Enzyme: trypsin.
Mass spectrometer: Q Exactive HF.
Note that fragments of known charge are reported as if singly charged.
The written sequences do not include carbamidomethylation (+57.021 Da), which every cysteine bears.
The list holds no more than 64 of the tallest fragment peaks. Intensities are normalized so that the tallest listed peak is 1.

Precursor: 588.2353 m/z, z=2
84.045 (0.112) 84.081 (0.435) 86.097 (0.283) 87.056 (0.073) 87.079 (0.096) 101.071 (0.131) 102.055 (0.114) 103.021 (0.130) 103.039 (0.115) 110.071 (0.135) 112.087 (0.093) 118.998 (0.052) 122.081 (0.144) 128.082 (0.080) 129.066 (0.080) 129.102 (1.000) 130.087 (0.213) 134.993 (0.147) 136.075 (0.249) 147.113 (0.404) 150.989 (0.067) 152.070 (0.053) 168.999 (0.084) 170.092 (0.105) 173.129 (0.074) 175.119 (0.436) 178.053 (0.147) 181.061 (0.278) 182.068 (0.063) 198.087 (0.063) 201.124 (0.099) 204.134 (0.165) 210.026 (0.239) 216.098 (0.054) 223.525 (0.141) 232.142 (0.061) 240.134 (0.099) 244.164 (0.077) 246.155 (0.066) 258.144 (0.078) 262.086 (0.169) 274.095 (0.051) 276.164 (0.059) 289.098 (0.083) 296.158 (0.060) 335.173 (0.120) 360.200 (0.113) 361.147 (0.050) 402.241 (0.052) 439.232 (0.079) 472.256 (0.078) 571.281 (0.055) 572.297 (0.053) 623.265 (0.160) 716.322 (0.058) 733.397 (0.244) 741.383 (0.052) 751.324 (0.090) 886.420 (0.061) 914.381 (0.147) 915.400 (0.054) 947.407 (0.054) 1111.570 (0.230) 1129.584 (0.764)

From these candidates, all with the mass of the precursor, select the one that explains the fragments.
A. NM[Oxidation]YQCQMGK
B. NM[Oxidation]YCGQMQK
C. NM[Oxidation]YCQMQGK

The answer is A. Per candidate, the matched b and y ions number 7 for A, 4 for B and 5 for C.

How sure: 0.99
Peak labels: 147.113 y1 | 204.134 y2 | 335.173 y3 | 623.265 y5 | 751.324 y6 | 914.381 y7 | 262.086 b2 | 129.102 y1-H2O | 130.087 y1-NH3 | 198.087 b2-CH4SO | 87.056 a1 | 84.045 immonium Q-NH3 | 84.081 immonium K-NH3 | 101.071 immonium Q | 136.075 immonium Y